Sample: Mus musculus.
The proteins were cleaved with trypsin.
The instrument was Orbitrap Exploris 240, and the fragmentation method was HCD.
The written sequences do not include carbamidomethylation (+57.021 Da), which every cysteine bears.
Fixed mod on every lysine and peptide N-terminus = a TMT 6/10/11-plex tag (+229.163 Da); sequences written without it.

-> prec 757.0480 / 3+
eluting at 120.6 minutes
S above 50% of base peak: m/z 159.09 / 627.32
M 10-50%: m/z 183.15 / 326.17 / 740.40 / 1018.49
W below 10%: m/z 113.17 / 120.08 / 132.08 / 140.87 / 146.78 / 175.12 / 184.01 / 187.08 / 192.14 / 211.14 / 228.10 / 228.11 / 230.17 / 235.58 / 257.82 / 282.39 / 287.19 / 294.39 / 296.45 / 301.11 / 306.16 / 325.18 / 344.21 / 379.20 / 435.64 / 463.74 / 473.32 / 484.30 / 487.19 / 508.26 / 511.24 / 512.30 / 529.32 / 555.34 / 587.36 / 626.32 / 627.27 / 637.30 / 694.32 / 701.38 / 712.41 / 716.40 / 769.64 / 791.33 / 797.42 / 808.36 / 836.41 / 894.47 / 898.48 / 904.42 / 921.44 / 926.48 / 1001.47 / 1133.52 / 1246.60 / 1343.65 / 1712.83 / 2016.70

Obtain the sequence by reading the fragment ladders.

Precursor record: m/z 757.0480 | charge 3+ | neutral mass 2268.122 Da.

y series | from C-terminus | start H2O + H+ (19.018):
y1 175.12: +156.10 = R
y3 508.26: +333.14 = a gap (could be F + W, in either order)
y4 637.30: +129.04 = E
y5 694.32: +57.02 = G
y6 808.36: +114.04 = N
y7 921.44: +113.08 = L/I
y8 1018.49: +97.05 = P
y9 1133.52: +115.03 = D
y10 1246.60: +113.08 = L/I
y11 1343.65: +97.05 = P
Delta mass, final y ion to intact peptide (MH+): 925.48 = a gap (residues unknown)

b fragments, read from the N-terminus, starting with one proton (1.007):
b1 287.19: +286.18 = G with the terminal +229.16
b2 344.21: +57.02 = G
b4 512.30: +168.09 = a gap (could be A + P, in either order)
b5 627.32: +115.02 = D
b6 740.40: +113.08 = L/I
b7 926.48: +186.08 = W

The steps fix GG(168.09 Da)DLWPLDPLNGE(333.14 Da)R, where a mass stands for residues that they leave open. L = Leu or Ile.

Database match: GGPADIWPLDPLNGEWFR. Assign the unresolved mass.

The gap of 168.09 is PA, calculated 168.090.
The gap of 333.14 is WF, calculated 333.148.
Calculated mass 2268.153 Da; observed 2268.122 Da.

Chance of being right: 0.99
Marked peaks:
F immonium 120.08
W immonium 159.09
y1+ 175.12
internal PL-CO 183.15
internal PL 211.14
whole tag 230.17
b1+ 287.19
internal NGE 301.11
internal PLN 325.18
internal PLD 326.17
b2+ 344.21
a4+ 484.30
internal NGEW 487.19
y3+ 508.26
internal PLNGE 511.24
b4+ 512.30
b5+ 627.32
y4+ 637.30
y5+ 694.32
a6+ 712.41
b6+ 740.40
y6-NH3+ 791.33
y6+ 808.36
a7+ 898.48
y7-NH3+ 904.42
y7+ 921.44
b7+ 926.48
y8-NH3+ 1001.47
y8+ 1018.49
y9+ 1133.52
y10+ 1246.60
y11+ 1343.65